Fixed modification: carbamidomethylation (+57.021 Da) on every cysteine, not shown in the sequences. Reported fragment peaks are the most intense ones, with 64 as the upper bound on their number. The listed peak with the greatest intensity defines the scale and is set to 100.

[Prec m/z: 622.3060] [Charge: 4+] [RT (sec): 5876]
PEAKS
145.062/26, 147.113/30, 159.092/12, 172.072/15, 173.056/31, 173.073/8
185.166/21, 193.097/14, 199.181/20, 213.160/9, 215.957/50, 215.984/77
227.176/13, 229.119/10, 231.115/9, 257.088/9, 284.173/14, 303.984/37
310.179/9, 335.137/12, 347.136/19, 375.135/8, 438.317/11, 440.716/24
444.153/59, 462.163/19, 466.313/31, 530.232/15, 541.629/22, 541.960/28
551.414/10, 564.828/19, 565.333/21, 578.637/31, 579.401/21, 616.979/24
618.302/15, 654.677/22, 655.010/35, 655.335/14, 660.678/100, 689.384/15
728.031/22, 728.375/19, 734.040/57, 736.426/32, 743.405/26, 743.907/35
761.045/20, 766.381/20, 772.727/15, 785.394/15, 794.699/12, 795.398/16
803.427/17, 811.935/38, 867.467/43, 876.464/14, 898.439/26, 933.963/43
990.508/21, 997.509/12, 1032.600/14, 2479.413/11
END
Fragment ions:
y1 +K 147.113
y2 +H 284.173
y9²⁺ 564.828
y12²⁺ +ELD 743.405
y13²⁺ +H 811.935
y13³⁺ 541.629
y14²⁺ +E 876.464
y15²⁺ +D 933.963
y16²⁺ +I 990.508
y16³⁺ 660.678
y18³⁺ +GY 734.040
b2 +DG 173.056
y13-NH3²⁺ 803.427
y14-H2O²⁺ 867.467
a2 145.062
int NGY 335.137
y13³⁺ iso1 541.960
y9²⁺ iso1 565.333
y12²⁺ iso1 743.907
Peptide call: DGNGYIDEHELDALLRDLYHK
Reliability: firm
Competing matches: nothing close
Modified residues: none
Precursor error: +3.0 ppm
Explained intensity: 40%
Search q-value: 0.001
From protein: Calbindin 2, (Calretinin) (calb2b, Q6PC56)
Order not shown by the fragments: D1-G2, G4-Y5, E10-D12, A13-Y19

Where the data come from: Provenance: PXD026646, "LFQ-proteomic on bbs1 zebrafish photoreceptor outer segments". This sample is of Danio rerio origin. Conditions of this sample: material: photoreceptor outer segments (retina); genotype: bbs1 knockout; time: adult, 5 months; extract: sucrose gradient enriched outer segments. The proteins underwent trypsin digestion. Acquisition details: instrument Q Exactive HF, fragmentation HCD.